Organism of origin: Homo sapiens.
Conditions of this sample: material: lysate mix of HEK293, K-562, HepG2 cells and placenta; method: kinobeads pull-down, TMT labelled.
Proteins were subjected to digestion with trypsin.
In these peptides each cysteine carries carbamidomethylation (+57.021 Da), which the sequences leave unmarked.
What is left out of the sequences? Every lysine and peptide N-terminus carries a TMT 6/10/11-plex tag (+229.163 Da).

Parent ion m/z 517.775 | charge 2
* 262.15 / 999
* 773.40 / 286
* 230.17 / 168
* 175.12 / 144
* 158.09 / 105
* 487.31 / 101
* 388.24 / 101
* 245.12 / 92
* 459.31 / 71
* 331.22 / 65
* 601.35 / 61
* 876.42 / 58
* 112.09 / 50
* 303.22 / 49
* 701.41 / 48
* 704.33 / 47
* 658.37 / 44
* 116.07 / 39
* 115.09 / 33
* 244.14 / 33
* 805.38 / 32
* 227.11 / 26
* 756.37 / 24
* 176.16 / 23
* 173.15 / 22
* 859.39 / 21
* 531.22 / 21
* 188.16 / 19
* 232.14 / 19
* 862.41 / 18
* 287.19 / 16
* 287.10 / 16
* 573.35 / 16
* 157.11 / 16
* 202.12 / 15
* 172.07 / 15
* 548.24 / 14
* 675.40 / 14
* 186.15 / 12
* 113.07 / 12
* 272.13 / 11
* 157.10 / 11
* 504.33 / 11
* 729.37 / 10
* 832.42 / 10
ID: TGVNGDSR
Assignment confidence: 0.99
Modified residues: only the fixed ones
Formula: C38[13C]4H72N13[15N]O16
Monoisotopic mass: 1033.5355 Da
Explained intensity: 84%
From protein: Ribosyldihydronicotinamide dehydrogenase [quinone] (NQO2, P16083)
Position in protein: 159-166
Species: Homo sapiens
Observed mass: 1033.535 Da
Stretches of unproven order: none
What each peak is: 112.09 = imm. R-NH3, 157.10 = internal-GV, 157.11 = y1-H2O, 158.09 = y1-NH3, 172.07 = internal-NG, 175.12 = y1, 230.17 = cleaved tag, 244.14 = y2-H2O, 245.12 = y2-NH3, 262.15 = y2, 287.10 = internal-NGD, 303.22 = a1, 331.22 = b1, 388.24 = b2, 459.31 = a3, 487.31 = b3, 531.22 = y5-NH3, 548.24 = y5, 573.35 = a4, 601.35 = b4, 658.37 = b5, 704.33 = y7, 756.37 = b6-NH3, 773.40 = b6